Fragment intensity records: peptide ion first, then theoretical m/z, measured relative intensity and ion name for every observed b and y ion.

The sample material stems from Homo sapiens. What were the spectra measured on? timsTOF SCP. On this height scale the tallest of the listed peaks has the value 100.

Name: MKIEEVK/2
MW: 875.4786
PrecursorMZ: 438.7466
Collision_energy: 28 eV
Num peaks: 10
246.18 29 y2
260.14 12 b2
373.23 34 b3
375.22 32 y3
502.27 13 b4
504.27 49 y4
617.35 100 y5
631.31 13 b5
730.38 24 b6
745.45 38 y6

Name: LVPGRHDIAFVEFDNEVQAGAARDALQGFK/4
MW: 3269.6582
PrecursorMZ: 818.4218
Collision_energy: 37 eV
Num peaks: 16
480.27 100 b9(2+)
553.81 18 b10(2+)
603.34 74 b11(2+)
666.85 76 y13(2+)
741.40 53 b13(2+)
775.42 53 b7
780.91 59 y15(2+)
798.91 100 b14(2+)
888.51 26 b8
895.45 46 y17(2+)
968.98 80 y18(2+)
969.99 52 b17(2+)
1033.50 42 y19(2+)
1034.02 55 b18(2+)
1083.03 53 y20(2+)
1205.68 43 b11

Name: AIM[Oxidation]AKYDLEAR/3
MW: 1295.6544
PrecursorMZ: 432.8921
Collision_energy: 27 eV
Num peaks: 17
185.13 5 b2
246.16 59 y2
332.16 53 b3
347.68 100 b6(2+)
375.20 77 y3
403.20 20 b4
447.74 67 y7(2+)
483.26 73 y8(2+)
488.28 36 y4
531.30 30 b5
556.77 50 y9(2+)
603.31 10 y5
613.32 26 y10(2+)
694.36 28 b6
766.37 55 y6
894.47 24 y7
965.51 39 y8

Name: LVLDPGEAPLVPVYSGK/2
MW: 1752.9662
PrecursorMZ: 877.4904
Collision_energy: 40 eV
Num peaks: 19
213.16 15 b2
291.17 32 y3
326.24 49 b3
441.27 100 b4
454.23 47 y4
538.32 23 b5
595.34 17 b6
650.35 34 y6
724.39 33 b7
749.42 44 y7
795.42 37 b8
892.48 23 b9
959.56 29 y9
1005.56 30 b10
1030.59 21 y10
1104.63 25 b11
1159.64 11 y11
1216.66 24 y12
1313.71 26 y13

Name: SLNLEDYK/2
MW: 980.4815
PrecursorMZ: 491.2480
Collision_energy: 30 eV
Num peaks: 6
310.18 55 y2
315.17 27 b3
425.20 42 y3
554.25 42 y4
667.33 58 y5
781.37 100 y6

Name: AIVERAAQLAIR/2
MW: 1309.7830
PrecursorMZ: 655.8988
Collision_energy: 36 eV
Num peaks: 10
284.20 76 b3
359.24 60 y3
472.32 54 y4
671.42 88 y6
711.41 21 b7
742.46 29 y7
839.47 62 b8
952.56 83 b9
1023.59 90 b10
1136.68 100 b11

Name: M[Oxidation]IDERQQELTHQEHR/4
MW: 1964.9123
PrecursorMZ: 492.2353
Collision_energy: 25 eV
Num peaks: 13
312.18 73 y2
353.67 85 y5(2+)
441.22 78 y3
460.74 100 y7(2+)
525.26 70 y8(2+)
569.28 75 y4
589.29 51 y9(2+)
630.80 54 b10(2+)
706.34 56 y5
807.39 49 y6
853.40 58 y13(2+)
920.47 43 y7
1049.51 6 y8

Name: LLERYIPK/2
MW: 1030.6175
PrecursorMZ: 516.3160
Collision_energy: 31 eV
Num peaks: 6
244.17 45 y2
357.25 30 y3
512.32 82 b4
520.31 20 y4
675.38 20 b5
788.47 100 b6

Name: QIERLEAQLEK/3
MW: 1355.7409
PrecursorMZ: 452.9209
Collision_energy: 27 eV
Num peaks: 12
242.15 47 b2
259.15 33 y4(2+)
276.16 27 y2
385.21 46 b6(2+)
420.73 45 b7(2+)
527.29 9 b4
541.30 41 b9(2+)
558.31 100 y9(2+)
614.85 42 y10(2+)
769.42 23 b6
840.46 24 b7
1115.61 15 y9

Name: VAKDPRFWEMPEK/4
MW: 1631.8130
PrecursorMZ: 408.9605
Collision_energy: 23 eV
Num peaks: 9
276.16 57 y2
299.21 49 b3
334.20 41 b6(2+)
373.21 50 y3
414.23 33 b4
500.77 45 b8(2+)
504.25 49 y4
511.29 100 b5
1000.54 39 b8

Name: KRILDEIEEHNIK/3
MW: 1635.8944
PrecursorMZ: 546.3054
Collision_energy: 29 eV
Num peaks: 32
256.15 28 y4(2+)
256.19 30 b4(2+)
260.20 11 y2
285.20 25 b2
313.70 51 b5(2+)
320.67 20 y5(2+)
374.24 19 y3
378.22 79 b6(2+)
385.20 27 y6(2+)
434.77 33 b7(2+)
441.74 55 y7(2+)
499.29 26 b8(2+)
506.26 22 y8(2+)
511.30 40 y4
511.37 14 b4
563.77 28 y9(2+)
563.81 38 b9(2+)
620.31 19 y10(2+)
626.40 29 b5
632.34 55 b10(2+)
640.34 51 y5
676.86 22 y11(2+)
689.36 59 b11(2+)
745.90 27 b12(2+)
754.91 16 y12(2+)
755.44 100 b6
769.38 61 y6
868.53 20 b7
882.47 15 y7
997.57 9 b8
1011.51 8 y8
1126.61 21 b9